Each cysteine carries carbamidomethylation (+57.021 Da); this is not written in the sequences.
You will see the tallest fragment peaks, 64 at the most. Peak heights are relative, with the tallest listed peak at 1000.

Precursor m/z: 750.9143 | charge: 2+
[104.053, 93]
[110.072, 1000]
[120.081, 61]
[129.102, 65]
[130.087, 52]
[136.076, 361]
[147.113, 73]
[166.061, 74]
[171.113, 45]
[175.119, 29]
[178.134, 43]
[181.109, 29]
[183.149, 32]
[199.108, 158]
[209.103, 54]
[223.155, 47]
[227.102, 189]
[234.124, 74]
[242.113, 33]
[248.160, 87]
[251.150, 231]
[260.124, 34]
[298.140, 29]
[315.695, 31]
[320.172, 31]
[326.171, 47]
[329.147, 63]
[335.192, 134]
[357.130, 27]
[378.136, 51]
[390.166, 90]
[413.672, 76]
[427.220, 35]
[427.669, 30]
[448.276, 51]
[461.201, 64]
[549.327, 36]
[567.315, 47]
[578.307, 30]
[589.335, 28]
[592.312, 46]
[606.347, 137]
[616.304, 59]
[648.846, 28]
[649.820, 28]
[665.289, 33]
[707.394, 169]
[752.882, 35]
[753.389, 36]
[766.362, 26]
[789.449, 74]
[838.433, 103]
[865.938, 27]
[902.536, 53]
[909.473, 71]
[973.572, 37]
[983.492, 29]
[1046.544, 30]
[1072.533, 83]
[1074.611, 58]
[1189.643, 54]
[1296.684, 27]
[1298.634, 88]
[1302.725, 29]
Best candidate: TPLDTALSLAETIR (0.90)
Mods: none; Calculated mass: 1499.8195 Da; Bonds covered: 8 of 13
Marked peaks: 171.11 is a2; 175.12 is y1; 199.11 is b2; 427.22 is b4; 589.34 is y5; 789.45 is y7; 902.54 is y8; 973.57 is y9; 1074.61 is y10; 1189.64 is y11; 1302.73 is y12

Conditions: The protease used was trypsin. Fragmentation by HCD; spectra measured on Q Exactive HF.